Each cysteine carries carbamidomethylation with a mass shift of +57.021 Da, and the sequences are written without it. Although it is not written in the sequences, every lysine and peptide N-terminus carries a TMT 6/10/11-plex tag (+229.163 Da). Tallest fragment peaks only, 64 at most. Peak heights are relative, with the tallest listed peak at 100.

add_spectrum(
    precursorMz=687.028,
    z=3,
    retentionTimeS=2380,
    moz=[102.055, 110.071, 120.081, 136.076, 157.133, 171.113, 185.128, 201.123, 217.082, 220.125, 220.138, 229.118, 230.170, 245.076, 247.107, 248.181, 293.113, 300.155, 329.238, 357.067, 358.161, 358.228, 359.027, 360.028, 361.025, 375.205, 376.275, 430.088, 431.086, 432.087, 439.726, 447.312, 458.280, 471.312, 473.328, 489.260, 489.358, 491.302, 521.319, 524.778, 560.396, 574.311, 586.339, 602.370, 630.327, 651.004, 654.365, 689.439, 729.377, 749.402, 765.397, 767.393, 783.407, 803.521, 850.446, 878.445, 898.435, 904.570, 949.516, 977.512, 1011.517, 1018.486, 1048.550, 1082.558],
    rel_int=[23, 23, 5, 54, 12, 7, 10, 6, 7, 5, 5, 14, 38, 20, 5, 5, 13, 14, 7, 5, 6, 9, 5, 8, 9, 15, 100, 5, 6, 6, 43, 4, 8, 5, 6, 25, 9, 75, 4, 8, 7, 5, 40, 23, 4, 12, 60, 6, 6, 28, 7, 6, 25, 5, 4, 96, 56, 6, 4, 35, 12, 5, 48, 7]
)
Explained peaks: 102.06 (imm(E)), 136.08 (imm(Y)), 157.13 (int. AI-CO), 171.11 (int. VA), 185.13 (int. AI), 201.12 (int. EV-CO), 217.08 (int. DE-CO), 229.12 (int. EV), 230.17 (cleaved tag), 245.08 (int. DE), 293.11 (int. YE), 300.16 (int. EVA), 329.24 (b1), 358.16 (int. IDE), 376.28 (y1), 458.28 (b2), 491.30 (y2), 586.34 (b3), 654.37 (y3), 749.40 (b4), 765.40 (y4-H2O), 783.41 (y4), 850.45 (a5), 878.45 (b5), 898.44 (y5), 949.52 (a6), 977.51 (b6), 1011.52 (y6), 1048.55 (b7), 1082.56 (y7)
Best hit: VEQYEVAIDEYDK
Certainty: 99%
Modifications: only the fixed ones | Chemical formula: C87[13C]8H145N17[15N]2O31 | Calculated monoisotopic mass: 2058.0563 Da | Matched intensity: 74% | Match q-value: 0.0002 | Neutral mass: 2058.062 Da | Order not shown by the fragments: none

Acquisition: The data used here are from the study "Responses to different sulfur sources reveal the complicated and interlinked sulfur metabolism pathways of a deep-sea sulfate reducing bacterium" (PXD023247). The biological material was derived from Oceanidesulfovibrio marinus. Sample details: run type: fraction series; strain: CS1; material: cells. Proteolytic enzyme: trypsin. Acquired on Q Exactive Plus with HCD.